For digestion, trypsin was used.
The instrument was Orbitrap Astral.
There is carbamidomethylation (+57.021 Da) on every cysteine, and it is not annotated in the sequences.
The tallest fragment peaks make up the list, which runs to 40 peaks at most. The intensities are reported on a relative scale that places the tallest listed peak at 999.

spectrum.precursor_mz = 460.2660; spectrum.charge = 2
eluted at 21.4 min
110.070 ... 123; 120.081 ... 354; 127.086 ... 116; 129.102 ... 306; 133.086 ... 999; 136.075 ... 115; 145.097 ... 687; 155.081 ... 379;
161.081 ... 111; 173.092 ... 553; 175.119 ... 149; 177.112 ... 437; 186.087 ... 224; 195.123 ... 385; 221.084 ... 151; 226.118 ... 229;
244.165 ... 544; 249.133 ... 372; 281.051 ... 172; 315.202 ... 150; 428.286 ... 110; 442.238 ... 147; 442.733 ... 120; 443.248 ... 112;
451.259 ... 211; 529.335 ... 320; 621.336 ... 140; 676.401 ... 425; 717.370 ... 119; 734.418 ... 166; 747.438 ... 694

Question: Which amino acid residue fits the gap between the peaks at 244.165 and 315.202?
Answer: Between the peaks lies a gap of 71.037, matching alanine (A), for which the residue mass is 71.037.

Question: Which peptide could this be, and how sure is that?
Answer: ATAFTLAPK
Confidence: confident
Lower-ranked matches: none close

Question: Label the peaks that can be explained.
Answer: 120.081 = Imm-F, 129.102 = y1-18, 145.097 = a2, 155.081 = b2-18, 173.092 = b2, 226.118 = b3-18, 244.165 = y2, 315.202 = y3, 428.286 = y4, 451.259 = parent-18^2, 529.335 = y5, 676.401 = y6, 747.438 = y7

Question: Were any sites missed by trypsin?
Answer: Missed sites: 0.

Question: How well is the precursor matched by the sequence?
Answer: Theoretical m/z 460.2660; mass error 0.0 ppm.

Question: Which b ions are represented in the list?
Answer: b2.

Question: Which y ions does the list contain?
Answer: y2, y3, y4, y5, y6 and y7.